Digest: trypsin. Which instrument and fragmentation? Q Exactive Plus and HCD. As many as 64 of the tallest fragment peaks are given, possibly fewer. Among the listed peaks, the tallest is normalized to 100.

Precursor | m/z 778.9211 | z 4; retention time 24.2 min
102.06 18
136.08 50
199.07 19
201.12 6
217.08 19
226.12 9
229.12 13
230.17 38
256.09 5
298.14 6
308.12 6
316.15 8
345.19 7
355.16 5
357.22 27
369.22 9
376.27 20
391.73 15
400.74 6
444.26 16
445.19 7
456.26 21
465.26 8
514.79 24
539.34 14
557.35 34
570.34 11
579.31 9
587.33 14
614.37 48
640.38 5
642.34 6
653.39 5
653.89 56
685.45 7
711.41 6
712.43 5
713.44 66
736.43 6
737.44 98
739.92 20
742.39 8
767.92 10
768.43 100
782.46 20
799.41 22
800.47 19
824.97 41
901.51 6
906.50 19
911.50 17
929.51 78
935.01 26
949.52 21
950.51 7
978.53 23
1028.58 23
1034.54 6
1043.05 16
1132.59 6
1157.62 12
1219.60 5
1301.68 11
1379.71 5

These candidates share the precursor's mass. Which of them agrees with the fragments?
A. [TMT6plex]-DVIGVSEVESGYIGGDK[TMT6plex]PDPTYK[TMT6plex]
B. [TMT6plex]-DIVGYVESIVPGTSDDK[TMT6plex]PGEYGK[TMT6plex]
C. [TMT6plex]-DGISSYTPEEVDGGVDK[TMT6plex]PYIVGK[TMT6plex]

The answer is A.

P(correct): 99%
Peak assignments: E immonium = 102.06; Y immonium = 136.08; int. SE-H2O = 199.07; int. EV-CO = 201.12; int. SE = 217.08; int. EV = 229.12; cleaved tag = 230.17; int. VSE-H2O = 298.14; int. SGY = 308.12; int. VSE = 316.15; b1 = 345.19; y4(2+) = 369.22; y1 = 376.27; b2 = 444.26; int. SEVE = 445.19; y2 = 539.34; b3 = 557.35; int. DK[TMT6plex]P = 570.34; int. GGDK[TMT6plex] = 587.33; b4 = 614.37; y3 = 640.38; y7(2+) = 653.89; a5 = 685.45; y8(2+) = 711.41; b5 = 713.44; y4 = 737.44; y9(2+) = 739.92; y10(2+) = 768.43; b6-H2O = 782.46; b6 = 800.47; y11(2+) = 824.97; y12(2+) = 906.50; b7-H2O = 911.50; b7 = 929.51; y13(2+) = 935.01; y6 = 949.52; y14(2+) = 978.53; b8 = 1028.58; y15-NH3(2+) = 1034.54; y15(2+) = 1043.05; b9 = 1157.62; b11 = 1301.68